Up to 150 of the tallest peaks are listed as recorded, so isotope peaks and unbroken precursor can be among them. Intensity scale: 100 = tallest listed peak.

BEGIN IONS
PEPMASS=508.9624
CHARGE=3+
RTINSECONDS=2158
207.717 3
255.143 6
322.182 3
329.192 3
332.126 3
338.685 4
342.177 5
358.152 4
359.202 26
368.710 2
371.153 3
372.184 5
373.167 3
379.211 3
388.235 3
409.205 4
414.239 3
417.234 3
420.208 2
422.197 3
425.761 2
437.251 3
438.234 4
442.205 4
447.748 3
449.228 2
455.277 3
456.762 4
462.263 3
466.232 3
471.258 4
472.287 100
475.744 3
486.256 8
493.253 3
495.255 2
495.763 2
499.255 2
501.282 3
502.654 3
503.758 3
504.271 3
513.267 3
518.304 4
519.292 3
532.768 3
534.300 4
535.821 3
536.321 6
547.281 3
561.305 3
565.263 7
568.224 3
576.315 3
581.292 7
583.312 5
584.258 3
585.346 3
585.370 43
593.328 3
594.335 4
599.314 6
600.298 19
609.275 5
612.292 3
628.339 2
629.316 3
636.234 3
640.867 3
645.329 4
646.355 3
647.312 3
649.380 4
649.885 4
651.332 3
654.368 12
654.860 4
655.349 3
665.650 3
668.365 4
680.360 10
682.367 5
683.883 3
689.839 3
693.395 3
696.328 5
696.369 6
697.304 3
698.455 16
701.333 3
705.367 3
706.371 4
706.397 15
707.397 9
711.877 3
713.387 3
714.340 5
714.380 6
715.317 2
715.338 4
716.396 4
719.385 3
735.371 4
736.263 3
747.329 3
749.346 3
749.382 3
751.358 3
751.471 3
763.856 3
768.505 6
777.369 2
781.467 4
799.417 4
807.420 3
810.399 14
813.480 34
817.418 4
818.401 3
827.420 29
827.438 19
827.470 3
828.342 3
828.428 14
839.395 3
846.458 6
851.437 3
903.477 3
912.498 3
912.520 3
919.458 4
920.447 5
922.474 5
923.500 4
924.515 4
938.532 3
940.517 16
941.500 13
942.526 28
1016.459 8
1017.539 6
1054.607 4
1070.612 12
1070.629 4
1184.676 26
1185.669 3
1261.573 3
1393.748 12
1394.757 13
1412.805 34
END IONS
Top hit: ININKEDIIISPR [almost certain, 99%]
Formula: C67H117N19O21; Backbone bonds with an ion: 10 of 12
Annotated peaks: 359.20 (y3), 472.29 (y4), 585.37 (y5), 698.46 (y6), 813.48 (y7), 942.53 (y8), 1070.61 (y9), 535.82 (y9++), 1184.68 (y10), 649.38 (y11++), 706.40 (y12++), 827.42 (b7), 940.52 (b8), 255.14 (y2-NH3), 342.18 (y3-NH3), 924.52 (y8-H2O), 640.87 (y11-NH3++), 1394.76 (y12-NH3), 437.25 (b4-H2O), 438.23 (b4-NH3), 810.40 (b7-NH3), 923.50 (b8-NH3), 518.30 (b9-H2O++), 912.52 (a8), 486.26 (internal KEDI), 649.89 (y11++ M+1), 1185.67 (y10 M+1)

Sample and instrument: Taxonomy: Chryseobacterium nematophagum. Recorded for this sample: material: culture supernatant (secreted proteins); time: overnight culture; extract: TCA precipitation. Digested with trypsin. The instrument in this experiment was timsTOF HT.